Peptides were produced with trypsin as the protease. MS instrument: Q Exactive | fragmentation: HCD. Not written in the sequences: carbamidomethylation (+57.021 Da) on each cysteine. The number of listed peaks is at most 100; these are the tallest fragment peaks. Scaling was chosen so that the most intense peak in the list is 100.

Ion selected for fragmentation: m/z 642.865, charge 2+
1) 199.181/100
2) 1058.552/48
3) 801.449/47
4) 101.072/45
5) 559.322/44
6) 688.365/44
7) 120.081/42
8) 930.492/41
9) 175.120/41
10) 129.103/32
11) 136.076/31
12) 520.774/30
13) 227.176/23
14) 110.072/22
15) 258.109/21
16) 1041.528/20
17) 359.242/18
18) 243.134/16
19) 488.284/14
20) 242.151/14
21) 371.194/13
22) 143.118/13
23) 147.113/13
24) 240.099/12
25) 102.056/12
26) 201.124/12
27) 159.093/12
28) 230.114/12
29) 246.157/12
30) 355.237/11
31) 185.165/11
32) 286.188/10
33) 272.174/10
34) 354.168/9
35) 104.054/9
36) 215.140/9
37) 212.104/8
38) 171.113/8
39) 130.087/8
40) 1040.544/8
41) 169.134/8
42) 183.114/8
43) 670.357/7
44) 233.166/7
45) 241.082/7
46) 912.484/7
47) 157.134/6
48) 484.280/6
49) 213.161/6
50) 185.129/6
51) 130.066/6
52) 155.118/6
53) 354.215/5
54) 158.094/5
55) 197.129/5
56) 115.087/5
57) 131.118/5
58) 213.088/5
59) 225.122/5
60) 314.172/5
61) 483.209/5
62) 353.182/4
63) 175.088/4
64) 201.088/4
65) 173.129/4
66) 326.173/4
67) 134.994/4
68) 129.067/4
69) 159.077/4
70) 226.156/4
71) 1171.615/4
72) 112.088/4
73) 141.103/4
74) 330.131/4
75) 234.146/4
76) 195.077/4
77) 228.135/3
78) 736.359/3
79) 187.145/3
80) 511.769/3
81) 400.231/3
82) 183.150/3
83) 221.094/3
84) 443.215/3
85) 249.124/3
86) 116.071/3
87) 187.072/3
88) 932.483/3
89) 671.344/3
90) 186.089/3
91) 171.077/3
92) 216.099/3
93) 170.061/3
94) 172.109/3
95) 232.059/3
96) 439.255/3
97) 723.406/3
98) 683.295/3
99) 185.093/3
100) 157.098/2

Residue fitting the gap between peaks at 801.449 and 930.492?
Measured gap 129.043 versus residue mass 129.043: a match to glutamate (E).

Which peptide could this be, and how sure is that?
- IIQELEAELAR (99%)

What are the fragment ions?
- 175.120: y1
- 246.157: y2
- 359.242: y3
- 488.284: y4
- 559.322: y5
- 688.365: y6
- 801.449: y7
- 930.492: y8
- 1058.552: y9
- 227.176: b2
- 355.237: b3
- 484.280: b4
- 158.094: y1-NH3
- 670.357: y6-H2O
- 671.344: y6-NH3
- 912.484: y8-H2O
- 1040.544: y9-H2O
- 1041.528: y9-NH3
- 520.774: y9-H2O 2+
- 199.181: a2
- 157.134: int LA-CO
- 185.129: int LA
- 201.088: int EA
- 215.140: int EL-CO
- 225.122: int EL-H2O
- 230.114: int QE-CO
- 240.099: int QE-H2O
- 242.151: int IQ
- 243.134: int EL
- 258.109: int QE
- 314.172: int LEA
- 330.131: int EAE
- 353.182: int IQE-H2O
- 371.194: int IQE
- 443.215: int ELEA
- 101.072: immonium Q
- 102.056: immonium E
- 112.088: immonium R-NH3

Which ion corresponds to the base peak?
Identity of m/z 199.181: a2 - the first 2 residues (II), charge 1+, minus CO.

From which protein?
Exonuclease SbcC (KsCSTR_07100, Q1PZM2, Kuenenia stuttgartiensis), residues 193 to 203.